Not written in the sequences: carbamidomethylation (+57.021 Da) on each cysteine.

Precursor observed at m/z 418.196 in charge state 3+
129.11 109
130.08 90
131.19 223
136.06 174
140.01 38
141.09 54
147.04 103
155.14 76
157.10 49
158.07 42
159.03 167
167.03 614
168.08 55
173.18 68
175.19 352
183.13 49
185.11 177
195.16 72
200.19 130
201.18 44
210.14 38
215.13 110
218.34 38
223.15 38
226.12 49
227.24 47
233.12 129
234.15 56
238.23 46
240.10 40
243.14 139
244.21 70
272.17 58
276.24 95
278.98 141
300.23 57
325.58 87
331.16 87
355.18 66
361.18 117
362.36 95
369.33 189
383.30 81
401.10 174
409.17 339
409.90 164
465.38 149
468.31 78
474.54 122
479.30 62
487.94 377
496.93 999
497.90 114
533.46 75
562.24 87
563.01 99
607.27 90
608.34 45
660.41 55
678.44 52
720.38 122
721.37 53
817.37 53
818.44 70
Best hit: GAFCQRPSSDK
Confidence in the match: almost certain, 99%
Explained intensity: 18% | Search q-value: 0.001 | Order not fixed by the main ion series: G1-A2, C4-R6, P7-S8, S9-D10
Assigned peaks: {"175.19": "y3 2+", "409.17": "y7 2+ or b7 2+", "720.38": "b6", "129.11": "b2", "147.04": "y1", "563.01": "y9 2+", "276.24": "b3", "331.16": "y3-H2O", "533.46": "y5", "721.37": "b6 iso1"}

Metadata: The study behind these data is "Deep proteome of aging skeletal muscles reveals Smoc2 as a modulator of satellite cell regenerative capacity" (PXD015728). The origin of the sample is Homo sapiens. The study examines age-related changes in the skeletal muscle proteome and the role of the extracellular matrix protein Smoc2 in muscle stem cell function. The proteins had been digested by trypsin. Measured on Orbitrap Fusion Lumos. Fragment masses are of low resolution, good to about 0.5 m/z.